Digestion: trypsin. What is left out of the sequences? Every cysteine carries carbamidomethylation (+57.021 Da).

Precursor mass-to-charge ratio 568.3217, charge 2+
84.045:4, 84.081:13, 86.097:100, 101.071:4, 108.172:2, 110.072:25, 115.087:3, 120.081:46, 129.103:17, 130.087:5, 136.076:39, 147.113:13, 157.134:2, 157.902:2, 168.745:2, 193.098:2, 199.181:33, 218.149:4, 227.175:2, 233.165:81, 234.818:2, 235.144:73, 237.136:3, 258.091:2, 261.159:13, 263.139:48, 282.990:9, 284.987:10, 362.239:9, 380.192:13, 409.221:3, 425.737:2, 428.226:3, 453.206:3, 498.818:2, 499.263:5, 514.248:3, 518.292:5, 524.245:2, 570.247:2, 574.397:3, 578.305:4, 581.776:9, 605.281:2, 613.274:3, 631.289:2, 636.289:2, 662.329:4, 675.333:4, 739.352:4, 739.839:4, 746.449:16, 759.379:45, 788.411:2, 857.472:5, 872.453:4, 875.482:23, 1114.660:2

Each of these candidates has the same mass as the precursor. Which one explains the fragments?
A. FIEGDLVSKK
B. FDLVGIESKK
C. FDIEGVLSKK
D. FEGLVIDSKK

Choice A, FIEGDLVSKK. Matches (b and y ions) = 6 for A, 2 for B, 3 for C and 2 for D.

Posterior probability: 99%
Annotated peaks: 147.113 y1+ | 362.239 y3+ | 574.397 y5+ | 875.482 y8+ | 261.159 b2+ | 675.333 b6+ | 129.103 y1-H2O+ | 130.087 y1-NH3+ | 857.472 y8-H2O+ | 233.165 a2+ | 84.045 Imm-E-H2O | 84.081 Imm-K-NH3 | 86.097 Imm-L/I | 120.081 Imm-F
Probably mixed in: VYLPYASGHK (2+, m/z 567.80): 263.139 b2+ | 428.226 y4+ | 499.263 y5+ | 662.329 y6+ | 759.379 y7+